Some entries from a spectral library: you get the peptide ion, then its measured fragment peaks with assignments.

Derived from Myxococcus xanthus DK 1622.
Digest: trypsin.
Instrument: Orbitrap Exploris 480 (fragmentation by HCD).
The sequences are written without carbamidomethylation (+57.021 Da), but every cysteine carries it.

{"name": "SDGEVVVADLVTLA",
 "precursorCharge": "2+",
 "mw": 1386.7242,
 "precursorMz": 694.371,
 "mzs": [254.113, 260.088, 272.125, 286.140, 290.137, 296.199, 300.157, 304.187, 361.182, 371.119, 385.207, 389.132, 399.224, 401.169, 402.245, 411.223, 456.242, 470.190, 474.263, 482.259, 488.198, 498.293, 500.274, 515.330, 542.802, 559.270, 569.255, 581.329, 587.265, 595.347, 597.358, 599.335, 618.339, 630.359, 644.376, 668.326, 680.399, 686.336, 729.425, 731.426, 756.417, 757.392, 773.416, 813.437, 842.511, 854.398, 860.491, 872.394, 873.412, 886.489, 899.468, 913.544, 947.529, 967.459, 984.587, 985.480, 986.500, 987.540, 1066.591, 1084.589, 1097.663, 1167.604, 1185.610, 1213.650],
 "intensities": [12, 13, 35, 29, 17, 16, 17, 22, 21, 26, 25, 64, 20, 12, 15, 14, 16, 30, 37, 26, 66, 15, 13, 31, 24, 15, 27, 38, 64, 21, 25, 18, 22, 43, 57, 14, 21, 29, 65, 24, 15, 16, 41, 14, 63, 14, 16, 51, 13, 28, 14, 100, 24, 13, 88, 62, 26, 16, 16, 56, 20, 29, 14, 16],
 "assignment": ["", "b3", "", "internal GEV", "", "", "internal ADL", "y3", "", "b4-H2O", "internal GEVV", "b4", "internal VADL", "internal DGEV", "", "", "", "b5-H2O", "", "", "b5", "", "", "", "", "a6", "b6-H2O", "", "b6", "", "", "", "", "", "", "b7-H2O", "", "b7", "", "", "", "", "", "", "", "b9-H2O", "", "b9", "", "", "", "", "", "b10-H2O", "", "b10", "", "", "", "", "", "b12-H2O", "b12", ""]}
P(correct): 99%

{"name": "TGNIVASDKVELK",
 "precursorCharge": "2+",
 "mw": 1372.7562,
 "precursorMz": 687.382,
 "mzs": [260.197, 272.171, 273.119, 285.157, 327.162, 341.183, 358.208, 369.177, 371.230, 372.182, 386.203, 389.239, 440.253, 457.281, 468.246, 485.272, 488.308, 494.787, 501.269, 511.297, 539.285, 551.330, 556.311, 559.274, 571.614, 582.335, 600.334, 608.352, 616.404, 622.818, 630.309, 636.862, 641.780, 649.784, 656.283, 656.784, 664.779, 665.272, 665.780, 669.362, 672.361, 678.391, 678.879, 683.385, 729.376, 731.431, 743.391, 818.463, 842.462, 846.445, 856.911, 871.486, 889.499, 914.435, 970.560, 975.494, 985.536, 988.567, 998.551, 1101.650, 1114.574, 1131.581, 1227.656, 1244.641],
 "intensities": [21, 4, 93, 3, 3, 9, 37, 3, 5, 3, 42, 8, 11, 7, 9, 14, 6, 6, 6, 10, 4, 8, 5, 3, 3, 5, 6, 11, 11, 5, 6, 8, 3, 8, 11, 12, 3, 4, 5, 4, 3, 6, 10, 4, 6, 7, 8, 32, 9, 6, 7, 6, 93, 4, 5, 9, 5, 100, 4, 14, 16, 3, 6, 5],
 "assignment": ["y2", "", "b3", "internal GNI", "", "", "a4", "b4-NH3", "y3-H2O", "", "b4", "y3", "", "", "b5-NH3", "b5", "y4", "y9^2", "", "", "b6-NH3", "y10^2", "b6", "", "", "", "", "y11^2", "y5", "", "", "y12^2", "", "", "", "", "", "", "", "", "", "", "", "", "", "y6", "", "y7", "", "", "", "y8-H2O", "y8", "", "y9-H2O", "", "b10", "y9", "", "y10", "b11", "", "b12", ""]}
P(correct): 99%